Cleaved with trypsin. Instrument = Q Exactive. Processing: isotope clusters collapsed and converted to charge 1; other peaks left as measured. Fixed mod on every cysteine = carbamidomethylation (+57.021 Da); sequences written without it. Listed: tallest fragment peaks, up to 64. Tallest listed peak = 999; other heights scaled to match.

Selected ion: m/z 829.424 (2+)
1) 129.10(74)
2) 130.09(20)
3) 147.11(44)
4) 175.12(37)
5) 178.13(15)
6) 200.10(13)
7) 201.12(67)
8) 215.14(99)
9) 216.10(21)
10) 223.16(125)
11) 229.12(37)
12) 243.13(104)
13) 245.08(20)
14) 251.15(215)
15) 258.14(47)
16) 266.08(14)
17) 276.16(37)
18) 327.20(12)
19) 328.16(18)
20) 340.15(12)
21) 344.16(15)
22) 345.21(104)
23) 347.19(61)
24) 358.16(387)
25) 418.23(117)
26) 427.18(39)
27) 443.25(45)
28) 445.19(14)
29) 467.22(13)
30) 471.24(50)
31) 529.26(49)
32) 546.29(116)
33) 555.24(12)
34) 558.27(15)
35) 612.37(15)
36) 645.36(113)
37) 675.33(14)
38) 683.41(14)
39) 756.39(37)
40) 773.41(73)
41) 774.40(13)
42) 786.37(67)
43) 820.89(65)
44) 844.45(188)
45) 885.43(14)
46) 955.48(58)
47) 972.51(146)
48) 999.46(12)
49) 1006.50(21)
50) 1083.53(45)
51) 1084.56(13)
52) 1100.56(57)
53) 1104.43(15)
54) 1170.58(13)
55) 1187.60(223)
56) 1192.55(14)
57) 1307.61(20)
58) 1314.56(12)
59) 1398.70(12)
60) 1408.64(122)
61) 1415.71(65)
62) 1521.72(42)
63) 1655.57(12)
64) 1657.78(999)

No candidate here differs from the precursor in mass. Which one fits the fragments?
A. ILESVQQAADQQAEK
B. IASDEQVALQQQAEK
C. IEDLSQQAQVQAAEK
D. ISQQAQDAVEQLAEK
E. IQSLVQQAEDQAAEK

C: IEDLSQQAQVQAAEK.

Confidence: 99%
Labelled peaks: {"y1-H2O": 129.10, "y1-NH3": 130.09, "y1": 147.11, "QA internal": 200.10, "LS internal": 201.12, "a2": 215.14, "SQ internal": 216.10, "DL internal": 229.12, "b2": 243.13, "ED internal": 245.08, "y2-H2O": 258.14, "y2": 276.16, "QQA internal": 328.16, "b3-H2O": 340.15, "y3": 347.19, "b3": 358.16, "y4": 418.23, "a4": 443.25, "EDLS internal": 445.19, "b4": 471.24, "y5-NH3": 529.26, "y5": 546.29, "b5": 558.27, "y6": 645.36, "y7-NH3": 756.39, "y7": 773.41, "y8": 844.45, "b8": 885.43, "y9-NH3": 955.48, "y9": 972.51, "y10-NH3": 1083.53, "y10": 1100.56, "y11-NH3": 1170.58, "y11": 1187.60, "y13": 1415.71}